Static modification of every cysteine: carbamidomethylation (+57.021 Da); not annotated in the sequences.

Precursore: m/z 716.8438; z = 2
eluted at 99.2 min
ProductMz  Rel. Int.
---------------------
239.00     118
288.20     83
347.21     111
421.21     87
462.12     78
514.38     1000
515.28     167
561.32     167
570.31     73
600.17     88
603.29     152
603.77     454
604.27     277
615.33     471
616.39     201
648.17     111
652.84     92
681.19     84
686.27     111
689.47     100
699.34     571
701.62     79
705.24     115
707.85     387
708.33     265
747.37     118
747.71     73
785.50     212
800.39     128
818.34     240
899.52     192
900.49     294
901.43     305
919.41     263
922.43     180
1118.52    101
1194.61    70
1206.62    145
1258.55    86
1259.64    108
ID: AGWSMDGLTPELR (99%)
Elemental formula: C62H97N17O20S
Precursor error: -6.0 ppm
Taxon: Prymnesium parvum
Neutral mass: 1431.673 Da
Residues the ladder does not order: A1-G2, S4-M5, P10-E11
Annotation:
ion	m/z
y2+	288.20
y4+	514.38
y5+	615.33
y5+ M+1	616.39
b6+	648.17
y11++	652.84
b7+	705.24
parent-H2O++	707.85
y7+	785.50
b8-H2O+	800.39
b8+	818.34
y8+	900.49
b9-H2O+	901.43
b9+	919.41
y10+	1118.52
b12+	1258.55

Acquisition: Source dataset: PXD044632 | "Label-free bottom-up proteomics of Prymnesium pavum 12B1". Material from Prymnesium parvum was analysed. Conditions of this sample: strain: 12B1; material: lyophilized cell pellet; extract: tryptic peptides (urea/SDS lysate). Digestion: trypsin. MS/MS on Orbitrap Fusion, fragmentation by CID. Fragment m/z values are accurate only to about 0.5.